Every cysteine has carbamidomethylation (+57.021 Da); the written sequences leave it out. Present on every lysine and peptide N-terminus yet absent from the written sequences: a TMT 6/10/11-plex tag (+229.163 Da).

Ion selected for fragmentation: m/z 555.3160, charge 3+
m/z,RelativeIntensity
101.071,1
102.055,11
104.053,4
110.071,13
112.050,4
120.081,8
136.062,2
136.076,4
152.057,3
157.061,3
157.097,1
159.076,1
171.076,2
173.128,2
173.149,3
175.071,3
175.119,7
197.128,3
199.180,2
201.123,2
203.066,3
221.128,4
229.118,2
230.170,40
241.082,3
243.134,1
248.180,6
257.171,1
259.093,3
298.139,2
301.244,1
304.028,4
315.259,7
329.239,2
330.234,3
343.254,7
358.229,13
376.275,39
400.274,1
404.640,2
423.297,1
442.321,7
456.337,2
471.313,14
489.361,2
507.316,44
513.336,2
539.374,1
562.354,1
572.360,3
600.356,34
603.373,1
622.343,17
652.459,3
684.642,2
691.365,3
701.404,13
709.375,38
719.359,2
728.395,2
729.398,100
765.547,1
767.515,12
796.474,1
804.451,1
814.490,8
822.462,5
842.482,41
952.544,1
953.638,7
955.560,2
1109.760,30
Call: QLEELLSDMK
P(correct): 99%
Modifications: only the fixed ones; Formula: C67[13C]8H128N14[15N]2O23S; Calculated mass: 1662.9268 Da; Precursor error: -0.4 ppm; Share of listed intensity explained: 72%; Bond coverage: 9 of 9; Order not fixed by the main ion series: none
Fragment matches:
mz,ion
101.071,immonium Q
102.055,immonium E
104.053,immonium M
173.128,int(LS-CO)
175.071,int(SD-CO)
201.123,int(LS)
203.066,int(SD)
230.170,whole tag
241.082,int(EE-H2O)
243.134,int(LE)
259.093,int(EE)
330.234,a1
358.229,b1
376.275,y1
471.313,b2
507.316,y2
572.360,a3
600.356,b3
622.343,y3
691.365,y4-H2O
701.404,a4
709.375,y4
729.398,b4
804.451,y5-H2O
814.490,a5
822.462,y5
842.482,b5
955.560,b6

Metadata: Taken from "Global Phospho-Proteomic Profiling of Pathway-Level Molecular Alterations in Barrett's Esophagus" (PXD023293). organism=Homo sapiens. Experimental condition: material: esophageal biopsy; multiplexed: Barrett's esophagus, paired adjacent normal and non-Barrett's control biopsies. The protease here was trypsin. Data were collected on Q Exactive HF-X. These are deconvoluted peaks, so an ion of higher charge, the precursor included, can appear at its 1+ m/z.